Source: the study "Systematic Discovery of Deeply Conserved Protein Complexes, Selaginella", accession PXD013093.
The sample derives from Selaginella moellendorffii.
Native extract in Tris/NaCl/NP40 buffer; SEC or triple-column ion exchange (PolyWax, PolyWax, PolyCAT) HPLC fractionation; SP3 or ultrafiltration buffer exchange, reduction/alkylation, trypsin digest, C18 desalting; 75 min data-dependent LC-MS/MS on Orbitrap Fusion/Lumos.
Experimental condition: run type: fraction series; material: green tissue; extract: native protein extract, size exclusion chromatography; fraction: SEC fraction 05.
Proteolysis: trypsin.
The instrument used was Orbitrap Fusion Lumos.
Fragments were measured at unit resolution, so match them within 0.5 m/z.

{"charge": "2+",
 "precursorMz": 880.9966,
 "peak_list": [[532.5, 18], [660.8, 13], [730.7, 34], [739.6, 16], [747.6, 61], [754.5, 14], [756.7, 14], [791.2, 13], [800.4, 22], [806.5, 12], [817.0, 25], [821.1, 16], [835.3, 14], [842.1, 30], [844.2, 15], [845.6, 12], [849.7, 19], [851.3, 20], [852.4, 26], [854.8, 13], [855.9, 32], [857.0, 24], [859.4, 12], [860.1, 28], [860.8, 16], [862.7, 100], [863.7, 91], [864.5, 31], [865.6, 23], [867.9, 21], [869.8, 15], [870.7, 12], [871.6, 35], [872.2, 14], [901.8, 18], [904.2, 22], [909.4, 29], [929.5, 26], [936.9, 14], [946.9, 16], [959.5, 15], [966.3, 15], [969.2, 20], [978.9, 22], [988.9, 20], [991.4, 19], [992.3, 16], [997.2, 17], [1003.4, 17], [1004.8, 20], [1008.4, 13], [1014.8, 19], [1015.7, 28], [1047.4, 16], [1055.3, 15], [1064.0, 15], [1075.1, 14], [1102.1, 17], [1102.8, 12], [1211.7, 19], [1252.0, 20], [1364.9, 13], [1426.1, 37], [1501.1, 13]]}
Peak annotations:
- 747.6: y7
- 1426.1: b13-H2O
- 871.6: parent-H2O++
- 730.7: y13-H2O++ or y7-NH3
- 1252.0: y11
- 1014.8: b9
- 532.5: y5
- 901.8: b8
- 739.6: y13++
- 860.8: y8
- 754.5: b7
- 1364.9: y12
- 1501.1: b14
- 660.8: y6
- 845.6: y15++
Suggested sequence: ALVILEDFLSQTLGNK [almost certain]
Modified residues: none
Monoisotopic mass: 1759.9720 Da
Share of listed intensity explained: 24%
Cleavages seen: 10 of 15
Observed mass: 1759.979 Da
Stretches of unproven order: L2-V3, E6-D7, T12-G14, N15-K16